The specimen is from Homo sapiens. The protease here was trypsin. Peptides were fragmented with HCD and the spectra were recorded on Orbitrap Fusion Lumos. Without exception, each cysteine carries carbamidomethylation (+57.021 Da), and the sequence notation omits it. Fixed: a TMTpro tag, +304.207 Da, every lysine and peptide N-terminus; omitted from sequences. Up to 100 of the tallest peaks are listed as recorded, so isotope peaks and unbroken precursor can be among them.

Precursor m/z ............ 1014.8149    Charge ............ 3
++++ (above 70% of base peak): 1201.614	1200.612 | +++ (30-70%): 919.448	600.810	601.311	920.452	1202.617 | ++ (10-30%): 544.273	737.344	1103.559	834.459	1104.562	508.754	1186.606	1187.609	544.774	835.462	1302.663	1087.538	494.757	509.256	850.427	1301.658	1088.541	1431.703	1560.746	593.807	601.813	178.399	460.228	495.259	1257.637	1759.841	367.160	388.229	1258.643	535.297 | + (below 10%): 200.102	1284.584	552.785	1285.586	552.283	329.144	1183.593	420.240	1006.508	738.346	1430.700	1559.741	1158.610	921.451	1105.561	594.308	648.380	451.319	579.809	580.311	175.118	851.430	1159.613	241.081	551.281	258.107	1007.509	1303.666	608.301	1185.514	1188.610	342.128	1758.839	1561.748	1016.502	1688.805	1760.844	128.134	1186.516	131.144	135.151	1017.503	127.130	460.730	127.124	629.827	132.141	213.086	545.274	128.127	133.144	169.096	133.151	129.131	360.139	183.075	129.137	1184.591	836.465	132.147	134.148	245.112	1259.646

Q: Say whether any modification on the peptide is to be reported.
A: Yes, it has phosphorylation on S6.

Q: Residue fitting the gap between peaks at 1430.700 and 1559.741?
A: They sit 129.041 apart, and that matches glutamate (E) (residue mass 129.043).

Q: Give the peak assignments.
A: y11 13C (1201.614), y11 (1200.612), b6-98 (919.448), y11(2+) (600.810), y11(2+) 13C (601.311), b6-98 13C (920.452), y11 13C2 (1202.617), b4 (737.344), y10 (1103.559), y7 (834.459), y10 13C (1104.562), b9-98 (1186.606), b9-98 13C (1187.609), y7 13C (835.462), y12 13C (1302.663), b8-98 (1087.538), y9-18(2+) (494.757), b5 (850.427), y12 (1301.658), b8-98 13C (1088.541), y13 13C (1431.703), y14 13C (1560.746), y11(2+) 13C2 (601.813), y9-18(2+) 13C (495.259), b10-98 (1257.637), y16 13C (1759.841), internal PPGD (367.160), y4 (388.229), b10-98 13C (1258.643), y5 (535.297), internal AQ (200.102), b9 (1284.584), y10(2+) 13C (552.785), b9 13C (1285.586), y10(2+) (552.283), internal AQE (329.144), y11-17 (1183.593), b1 (420.240), y9 (1006.508), b4 13C (738.346), y13 (1430.700), y14 (1559.741), b6-98 13C2 (921.451), y10 13C2 (1105.561), y6 (648.380), y1 (175.118), b5 13C (851.430), b2 (551.281), internal QE (258.107), y9 13C (1007.509), y12 13C2 (1303.666), b3 (608.301), b8 (1185.514), b9-98 13C2 (1188.610), internal EET-18 (342.128), y16 (1758.839), y14 13C2 (1561.748), b7-98 (1016.502), y16 13C2 (1760.844), reporter (128.134), b8 13C (1186.516), reporter (131.144), reporter (135.151), b7-98 13C (1017.503), reporter (127.130), reporter (127.124), reporter (132.141), reporter (128.127), reporter (133.144), internal PA (169.096), reporter (133.151), reporter (129.131), internal EET (360.139), reporter (129.137), y11-17 13C (1184.591), y7 13C2 (836.465), reporter (132.147), reporter (134.148), b10-98 13C2 (1259.646)

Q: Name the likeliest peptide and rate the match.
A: DMGELS[Phospho]PAVAQEETPPGDWLFGGVR
Conf.: 0.99

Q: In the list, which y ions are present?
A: y1, y4, y5, y6, y7, y9, y10, y11, y12, y13, y14 and y16.

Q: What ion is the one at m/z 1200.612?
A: The peak at m/z 1200.612 belongs to y11, i.e. the last 11 residues (PPGDWLFGGVR), charge 1+.